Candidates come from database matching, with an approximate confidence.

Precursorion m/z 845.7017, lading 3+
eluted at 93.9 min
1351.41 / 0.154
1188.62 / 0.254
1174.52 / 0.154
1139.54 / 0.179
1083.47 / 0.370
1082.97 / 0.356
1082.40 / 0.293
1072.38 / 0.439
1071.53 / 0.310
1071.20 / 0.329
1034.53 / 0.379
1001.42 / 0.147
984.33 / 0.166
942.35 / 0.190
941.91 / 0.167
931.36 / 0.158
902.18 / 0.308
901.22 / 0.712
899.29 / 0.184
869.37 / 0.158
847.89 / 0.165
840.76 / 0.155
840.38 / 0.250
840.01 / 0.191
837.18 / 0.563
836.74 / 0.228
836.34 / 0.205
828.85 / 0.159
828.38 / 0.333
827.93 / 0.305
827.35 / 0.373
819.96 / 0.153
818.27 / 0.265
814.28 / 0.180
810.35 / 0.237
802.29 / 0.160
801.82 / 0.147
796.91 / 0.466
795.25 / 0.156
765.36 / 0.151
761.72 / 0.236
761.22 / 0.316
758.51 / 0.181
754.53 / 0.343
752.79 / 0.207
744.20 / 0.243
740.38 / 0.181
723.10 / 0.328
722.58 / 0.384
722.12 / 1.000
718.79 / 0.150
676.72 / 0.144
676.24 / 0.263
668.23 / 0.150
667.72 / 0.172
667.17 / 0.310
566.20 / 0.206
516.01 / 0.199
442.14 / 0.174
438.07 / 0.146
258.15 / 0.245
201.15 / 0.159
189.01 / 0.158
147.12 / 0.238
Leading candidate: TSESEPKNFTDDLGLSM[Oxidation]TGDSC[Carbamidomethyl]K - 99%
Theoretical neutral mass: 2534.0789 Da; Intensity explained: 25%; Cleavages seen: 10 of 22; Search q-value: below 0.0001
Explained peaks:
m/z 147.12: y1+
m/z 189.01: b2+
m/z 516.01: b5-H2O+
m/z 566.20: y5+
m/z 667.17: y6+
m/z 676.24: b12++
m/z 758.51: y14++
m/z 761.22: b14++
m/z 814.28: y7+
m/z 818.27: b15++
m/z 840.01: prec-H2O+++
m/z 901.22: y8+
m/z 902.18: y8+ iso1
m/z 1001.42: y18++
m/z 1071.20: y10+ or b20++
m/z 1351.41: b12+

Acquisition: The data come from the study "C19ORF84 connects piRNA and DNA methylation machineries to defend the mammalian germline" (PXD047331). Sample origin: Mus musculus. The enzyme used for digestion was trypsin. Instrument: Orbitrap Fusion Lumos, HCD. Fragments were measured at unit resolution, so match them within 0.5 m/z.